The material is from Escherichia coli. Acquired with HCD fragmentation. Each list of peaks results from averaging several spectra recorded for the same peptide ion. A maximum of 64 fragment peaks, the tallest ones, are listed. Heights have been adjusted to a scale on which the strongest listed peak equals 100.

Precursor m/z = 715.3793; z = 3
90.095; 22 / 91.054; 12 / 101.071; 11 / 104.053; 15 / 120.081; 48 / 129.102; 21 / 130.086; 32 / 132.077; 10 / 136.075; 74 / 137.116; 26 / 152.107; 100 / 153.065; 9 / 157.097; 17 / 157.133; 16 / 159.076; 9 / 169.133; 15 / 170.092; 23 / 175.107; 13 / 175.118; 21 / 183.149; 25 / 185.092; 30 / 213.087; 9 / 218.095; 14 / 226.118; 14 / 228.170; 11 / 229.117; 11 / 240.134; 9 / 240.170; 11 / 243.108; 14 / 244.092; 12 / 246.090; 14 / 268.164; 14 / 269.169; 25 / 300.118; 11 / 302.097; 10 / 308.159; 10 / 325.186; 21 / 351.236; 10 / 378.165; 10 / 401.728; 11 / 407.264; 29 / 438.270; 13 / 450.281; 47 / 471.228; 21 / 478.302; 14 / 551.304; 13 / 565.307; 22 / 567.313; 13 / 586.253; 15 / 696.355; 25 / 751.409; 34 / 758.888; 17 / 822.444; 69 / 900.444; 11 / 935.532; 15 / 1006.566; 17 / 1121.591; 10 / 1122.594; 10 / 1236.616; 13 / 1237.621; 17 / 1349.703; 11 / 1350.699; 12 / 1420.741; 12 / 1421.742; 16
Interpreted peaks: {"120.081": "immonium F", "175.107": "a2", "175.118": "y1", "185.092": "b2-H2O", "300.118": "b3-H2O", "302.097": "DDA internal", "407.264": "PLK(+68.03) internal", "450.281": "y3", "478.302": "PLK(+68.03)A internal", "565.307": "y4", "751.409": "y6", "822.444": "y7", "935.532": "y8", "1006.566": "y9", "1121.591": "y10", "1122.594": "y10 13C", "1236.616": "y11", "1237.621": "y11 13C", "1349.703": "y12", "1350.699": "y12 13C", "1420.741": "y13", "1421.742": "y13 13C"}
Rank 1: TTDPLK(+68.03)ALDDAIASVDKFR (prob. 99%)
Molecular formula: C95H154N24O32
Explained intensity: 38%
Cleavages seen: 11 of 18
Protein's organism: Escherichia coli
Residues whose order the peaks leave open: T1-K6, S14-V15, K17-F18